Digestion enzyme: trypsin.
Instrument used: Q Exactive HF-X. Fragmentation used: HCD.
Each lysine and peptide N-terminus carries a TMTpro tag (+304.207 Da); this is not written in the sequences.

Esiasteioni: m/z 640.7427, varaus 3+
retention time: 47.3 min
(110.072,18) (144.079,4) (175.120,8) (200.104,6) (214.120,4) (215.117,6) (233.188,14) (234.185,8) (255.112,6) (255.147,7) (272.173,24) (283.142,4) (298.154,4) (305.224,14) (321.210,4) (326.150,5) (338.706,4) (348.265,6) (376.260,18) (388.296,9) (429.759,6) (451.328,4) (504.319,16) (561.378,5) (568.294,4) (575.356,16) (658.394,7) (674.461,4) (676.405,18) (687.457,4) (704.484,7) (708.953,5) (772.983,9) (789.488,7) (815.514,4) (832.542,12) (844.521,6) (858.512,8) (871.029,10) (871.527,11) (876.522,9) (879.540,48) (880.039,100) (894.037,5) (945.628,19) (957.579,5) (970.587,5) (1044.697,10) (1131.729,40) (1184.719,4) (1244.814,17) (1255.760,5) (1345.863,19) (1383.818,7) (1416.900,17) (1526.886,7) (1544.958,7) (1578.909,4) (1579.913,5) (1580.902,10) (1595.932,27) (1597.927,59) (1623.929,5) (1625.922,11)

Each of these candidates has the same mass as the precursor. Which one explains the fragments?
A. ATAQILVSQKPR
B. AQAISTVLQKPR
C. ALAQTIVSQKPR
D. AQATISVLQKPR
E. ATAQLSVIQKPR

Choice D, AQATISVLQKPR. b and y ions matched: 10 for A, 14 for B, 8 for C, 18 for D and 13 for E.

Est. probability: 0.99
Fragment annotation:
y1+	175.12
y2-NH3+	255.15
y2+	272.17
a1+	348.27
b1+	376.26
b2+	504.32
b3+	575.36
b4-H2O+	658.39
int(LQK)	674.46
b4+	676.41
y3-NH3+	687.46
y3+	704.48
y10++	708.95
y11++	772.98
b5+	789.49
y4-NH3+	815.51
y4+	832.54
b6-H2O+	858.51
b6+	876.52
y5+	945.63
b7-H2O+	957.58
y6+	1044.70
y7+	1131.73
y8+	1244.81
y9+	1345.86
y10+	1416.90
y11+	1544.96